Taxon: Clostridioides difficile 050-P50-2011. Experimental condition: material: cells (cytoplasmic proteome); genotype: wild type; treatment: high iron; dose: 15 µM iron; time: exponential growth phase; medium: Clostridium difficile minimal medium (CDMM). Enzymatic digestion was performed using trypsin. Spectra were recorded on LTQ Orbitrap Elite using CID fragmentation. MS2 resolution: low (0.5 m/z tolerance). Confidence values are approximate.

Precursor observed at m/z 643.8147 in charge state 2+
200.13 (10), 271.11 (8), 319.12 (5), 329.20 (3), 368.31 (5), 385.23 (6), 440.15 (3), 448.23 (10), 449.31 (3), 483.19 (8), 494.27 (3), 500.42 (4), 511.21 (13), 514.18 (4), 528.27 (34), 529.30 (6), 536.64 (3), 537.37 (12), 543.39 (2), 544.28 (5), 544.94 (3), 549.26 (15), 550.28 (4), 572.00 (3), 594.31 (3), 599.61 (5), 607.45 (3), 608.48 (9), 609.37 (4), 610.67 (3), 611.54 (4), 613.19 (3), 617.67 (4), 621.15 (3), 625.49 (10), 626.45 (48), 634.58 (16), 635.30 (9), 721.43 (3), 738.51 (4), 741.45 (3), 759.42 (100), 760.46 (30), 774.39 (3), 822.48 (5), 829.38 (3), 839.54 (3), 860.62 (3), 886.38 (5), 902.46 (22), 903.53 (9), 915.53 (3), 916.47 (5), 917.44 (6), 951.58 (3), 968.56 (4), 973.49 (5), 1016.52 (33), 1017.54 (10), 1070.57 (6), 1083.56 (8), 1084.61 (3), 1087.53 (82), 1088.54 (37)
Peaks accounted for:
319.12	y3
448.23	y4
549.26	y5
759.42	y7
902.46	y8
1016.52	y9
1087.53	y10
544.28	y10^2
608.48	y11^2
200.13	b2
271.11	b3
385.23	b4
528.27	b5
625.49	b6
738.51	b7
839.54	b8
968.56	b9
1083.56	b10
741.45	y7-H2O
1070.57	y10-NH3
368.31	b4-NH3
511.21	b5-NH3
721.43	b7-NH3
822.48	b8-NH3
449.31	y4 isotope
529.30	b5 isotope
550.28	y5 isotope
760.46	y7 isotope
903.53	y8 isotope
1017.54	y9 isotope
1084.61	b10 isotope
1088.54	y10 isotope
Match: AQANE[Methyl]PLTEDGK (confidence 0.90)
PTMs: methylation on E5 | Chemical formula: C53H87N15O22 | Explained intensity: 73% | Protein match: DNA-directed RNA polymerase subunit beta (rpoB, Q18CF1)